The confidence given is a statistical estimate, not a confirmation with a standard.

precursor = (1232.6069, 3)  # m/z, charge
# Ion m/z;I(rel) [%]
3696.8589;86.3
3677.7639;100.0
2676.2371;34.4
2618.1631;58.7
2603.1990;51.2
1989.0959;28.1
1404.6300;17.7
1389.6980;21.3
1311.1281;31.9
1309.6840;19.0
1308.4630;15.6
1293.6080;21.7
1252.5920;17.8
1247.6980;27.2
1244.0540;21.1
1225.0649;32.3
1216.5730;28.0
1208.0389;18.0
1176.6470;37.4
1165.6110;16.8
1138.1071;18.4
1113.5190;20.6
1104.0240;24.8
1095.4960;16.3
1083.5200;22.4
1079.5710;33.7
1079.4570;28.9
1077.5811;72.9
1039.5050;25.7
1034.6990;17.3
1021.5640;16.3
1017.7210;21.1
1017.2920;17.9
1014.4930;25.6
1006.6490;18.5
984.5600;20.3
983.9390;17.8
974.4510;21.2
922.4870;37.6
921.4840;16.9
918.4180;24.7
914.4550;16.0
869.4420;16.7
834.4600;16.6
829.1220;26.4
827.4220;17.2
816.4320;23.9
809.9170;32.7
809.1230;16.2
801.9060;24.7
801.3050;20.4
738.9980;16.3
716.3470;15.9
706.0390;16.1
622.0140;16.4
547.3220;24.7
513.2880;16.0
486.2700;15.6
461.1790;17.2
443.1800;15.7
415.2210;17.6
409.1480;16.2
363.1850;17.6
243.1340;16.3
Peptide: SDVLWNNSYNDINTASGIIENGAAVGVSSSLIAESK
Match probability: 90%
Modified residues: none
Chemical formula: C158H251N43O59
Error: +0.7 ppm
Intensity explained: 20%
Bonds covered: 10 of 35
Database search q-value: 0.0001
Order not shown by the fragments: S1-L4, W5-I12, N13-I19, E20-A23, S29-A33, E34-K36
Fragment ions: 363.1850 y3; 415.2210 b4; 809.9170 y17^2+; 816.4320 y8-H2O; 834.4600 y8; 921.4840 y9; 1077.5811 y11; 1138.1071 y24^2+; 1176.6470 y12; 1247.6980 y13; 1404.6300 b12-NH3; 2676.2371 b26

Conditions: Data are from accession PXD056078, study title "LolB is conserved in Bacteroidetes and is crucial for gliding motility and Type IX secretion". Source species: Flavobacterium johnsoniae. Outer membrane fractions of Flavobacterium johnsoniae wild type and lolA1 or lolB1 deletion strains grown in rich CYE medium were compared by label-free proteomics. The aim was to see which outer membrane proteins and lipoproteins, especially gliding and Type IX secretion components, depend on LolA1 and LolB1. The protease here was trypsin. Instrument = timsTOF Pro.